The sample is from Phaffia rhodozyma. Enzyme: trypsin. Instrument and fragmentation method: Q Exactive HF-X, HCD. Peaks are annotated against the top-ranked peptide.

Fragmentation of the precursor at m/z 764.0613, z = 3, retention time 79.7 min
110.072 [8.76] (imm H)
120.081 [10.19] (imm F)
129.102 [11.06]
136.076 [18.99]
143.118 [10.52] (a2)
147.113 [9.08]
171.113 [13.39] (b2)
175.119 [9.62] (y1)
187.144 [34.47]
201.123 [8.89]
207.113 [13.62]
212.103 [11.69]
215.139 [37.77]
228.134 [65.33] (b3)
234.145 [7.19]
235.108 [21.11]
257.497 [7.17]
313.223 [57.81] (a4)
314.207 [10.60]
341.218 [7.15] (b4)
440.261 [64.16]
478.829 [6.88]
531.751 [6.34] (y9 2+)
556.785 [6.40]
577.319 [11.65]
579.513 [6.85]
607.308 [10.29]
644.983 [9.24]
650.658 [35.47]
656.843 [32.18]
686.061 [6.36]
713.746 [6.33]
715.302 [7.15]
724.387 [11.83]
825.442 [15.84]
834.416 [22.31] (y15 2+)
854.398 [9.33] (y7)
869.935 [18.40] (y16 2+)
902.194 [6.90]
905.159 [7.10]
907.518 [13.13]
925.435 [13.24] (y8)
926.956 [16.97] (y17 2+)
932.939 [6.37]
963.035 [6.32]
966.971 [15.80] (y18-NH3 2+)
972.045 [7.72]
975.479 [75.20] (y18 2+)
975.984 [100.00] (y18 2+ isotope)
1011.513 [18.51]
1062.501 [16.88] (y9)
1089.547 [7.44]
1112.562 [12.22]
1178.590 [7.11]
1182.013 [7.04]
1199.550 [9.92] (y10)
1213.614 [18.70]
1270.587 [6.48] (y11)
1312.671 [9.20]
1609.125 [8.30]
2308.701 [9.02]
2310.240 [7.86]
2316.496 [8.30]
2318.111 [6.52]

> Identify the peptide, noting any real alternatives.
LGGLPNAGNILAHHASQFETSR [almost certain, 99%]